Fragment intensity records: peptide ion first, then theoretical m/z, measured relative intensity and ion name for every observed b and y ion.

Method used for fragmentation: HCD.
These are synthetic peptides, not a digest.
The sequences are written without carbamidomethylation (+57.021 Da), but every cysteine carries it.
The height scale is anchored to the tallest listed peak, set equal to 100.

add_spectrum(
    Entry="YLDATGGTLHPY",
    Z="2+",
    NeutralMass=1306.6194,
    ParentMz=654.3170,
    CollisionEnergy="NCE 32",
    msms={277.155: (67, "b2"), 279.134: (60, "y2"), 392.182: (91, "b3"), 416.193: (39, "y3"), 463.219: (10, "b4"), 529.277: (4, "y4"), 563.780: (4, "b11^2"), 564.266: (6, "b5"), 630.325: (5, "y5"), 687.346: (14, "y6"), 744.367: (56, "y7"), 779.357: (2, "b8"), 845.415: (55, "y8"), 916.452: (32, "y9"), 1029.500: (3, "b10"), 1031.479: (100, "y10"), 1144.563: (12, "y11")}
)

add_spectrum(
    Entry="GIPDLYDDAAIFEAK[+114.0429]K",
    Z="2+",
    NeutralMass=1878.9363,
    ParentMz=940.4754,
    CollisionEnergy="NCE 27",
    msms={147.113: (2, "y1"), 171.113: (1, "b2"), 383.193: (3, "b4"), 389.251: (3, "y2"), 460.288: (5, "y3"), 496.277: (4, "b5"), 589.330: (5, "y4"), 659.340: (2, "b6"), 736.399: (15, "y5"), 749.383: (4, "y12^2"), 849.483: (9, "y6"), 855.423: (100, "y14^2"), 920.520: (9, "y7"), 991.557: (8, "y8"), 1031.468: (1, "b10"), 1106.584: (8, "y9"), 1221.611: (17, "y10"), 1384.674: (17, "y11"), 1497.758: (4, "y12"), 1612.785: (2, "y13"), 1709.838: (3, "y14")}
)

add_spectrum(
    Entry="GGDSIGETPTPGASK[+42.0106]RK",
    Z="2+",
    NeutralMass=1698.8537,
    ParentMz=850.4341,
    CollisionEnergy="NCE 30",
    msms={230.077: (4, "b3"), 303.214: (1, "y2"), 317.109: (15, "b4"), 430.193: (7, "b5"), 487.215: (2, "b6"), 492.285: (7, "y9^2"), 542.809: (6, "y10^2"), 560.352: (6, "y4"), 607.330: (2, "y11^2"), 616.257: (5, "b7"), 635.841: (20, "y12^2"), 692.383: (9, "y13^2"), 717.305: (11, "b8"), 735.899: (16, "y14^2"), 785.463: (48, "y7"), 886.510: (5, "y8"), 915.405: (5, "b10"), 983.563: (100, "y9"), 1084.611: (37, "y10"), 1213.654: (8, "y11"), 1270.675: (39, "y12")}
)

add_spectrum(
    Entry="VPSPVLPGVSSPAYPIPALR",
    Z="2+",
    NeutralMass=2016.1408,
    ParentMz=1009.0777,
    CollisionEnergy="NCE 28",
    msms={175.119: (3, "y1"), 197.128: (16, "b2"), 284.160: (15, "b3"), 381.213: (19, "b4"), 456.293: (11, "y4"), 480.282: (18, "b5"), 593.366: (43, "b6"), 666.430: (14, "y6"), 690.419: (1, "b7"), 712.898: (23, "y14^2"), 747.440: (3, "b8"), 769.440: (9, "y15^2"), 829.493: (3, "y7"), 846.508: (4, "b9"), 867.501: (9, "y17^2"), 911.017: (1, "y18^2"), 933.540: (1, "b10"), 959.543: (4, "y19^2"), 997.583: (14, "y9"), 1020.572: (2, "b11"), 1084.615: (7, "y10"), 1171.647: (17, "y11"), 1270.715: (2, "y12"), 1327.737: (5, "y13"), 1351.726: (2, "b14"), 1424.790: (100, "y14"), 1537.874: (8, "y15"), 1636.942: (1, "y16"), 1733.995: (2, "y17"), 1821.027: (4, "y18")}
)

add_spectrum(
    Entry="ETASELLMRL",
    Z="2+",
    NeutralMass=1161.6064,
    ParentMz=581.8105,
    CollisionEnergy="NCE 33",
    msms={132.102: (8, "y1"), 231.098: (13, "b2"), 288.203: (22, "y2"), 302.135: (3, "b3"), 419.243: (57, "y3"), 532.328: (100, "y4"), 645.412: (97, "y5"), 774.454: (58, "y6"), 861.486: (92, "y7"), 932.523: (91, "y8"), 1033.571: (6, "y9")}
)